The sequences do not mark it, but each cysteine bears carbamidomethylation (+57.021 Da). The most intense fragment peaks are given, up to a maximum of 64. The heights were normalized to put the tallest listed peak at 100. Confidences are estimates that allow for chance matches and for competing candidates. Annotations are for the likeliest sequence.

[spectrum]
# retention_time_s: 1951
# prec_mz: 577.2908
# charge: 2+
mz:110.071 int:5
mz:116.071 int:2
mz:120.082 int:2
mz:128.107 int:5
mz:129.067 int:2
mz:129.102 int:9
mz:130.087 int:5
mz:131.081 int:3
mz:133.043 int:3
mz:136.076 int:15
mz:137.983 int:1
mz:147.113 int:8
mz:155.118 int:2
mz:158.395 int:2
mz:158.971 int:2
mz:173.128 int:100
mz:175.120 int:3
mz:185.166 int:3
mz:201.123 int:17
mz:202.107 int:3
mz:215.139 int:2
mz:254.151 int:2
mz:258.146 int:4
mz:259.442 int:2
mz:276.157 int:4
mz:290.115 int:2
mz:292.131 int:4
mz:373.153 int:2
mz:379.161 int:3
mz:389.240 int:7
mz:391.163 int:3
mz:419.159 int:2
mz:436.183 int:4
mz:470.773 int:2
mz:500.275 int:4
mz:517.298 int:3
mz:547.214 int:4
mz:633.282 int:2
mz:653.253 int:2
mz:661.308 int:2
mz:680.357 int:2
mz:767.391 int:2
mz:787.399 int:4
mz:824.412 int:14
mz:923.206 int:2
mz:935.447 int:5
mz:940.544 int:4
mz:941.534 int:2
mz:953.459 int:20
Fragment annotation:
y1	147.113
y2	276.157
y3	389.240
y4	517.298
y5	680.357
y6	767.391
y7	824.412
y8	953.459
b2	201.123
y1-H2O	129.102
y1-NH3	130.087
y2-H2O	258.146
y4-NH3	500.275
y8-H2O	935.447
a2	173.128
int YQ	292.131
int SYQ	379.161
int GSYQ	436.183
immonium Y	136.076
Suggested sequence: SIEGSYQLEK [almost certain]
Modifications: none
Monoisotopic mass: 1152.5663 Da
Mass error: +0.7 ppm
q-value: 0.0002
Protein match: Plasma serine protease inhibitor (SERPINA5, P05154)
Observed mass: 1152.567 Da
Termini: one end was not made by the enzyme

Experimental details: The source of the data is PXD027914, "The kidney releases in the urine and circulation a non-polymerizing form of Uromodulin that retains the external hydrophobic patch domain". Species sampled: Homo sapiens. Sample details: material: urine; method: Orbitrap Exploris 480, FAIMS 3 compensation voltages, 180 min gradient. The proteins underwent trypsin digestion. Ion dissociation was performed by HCD.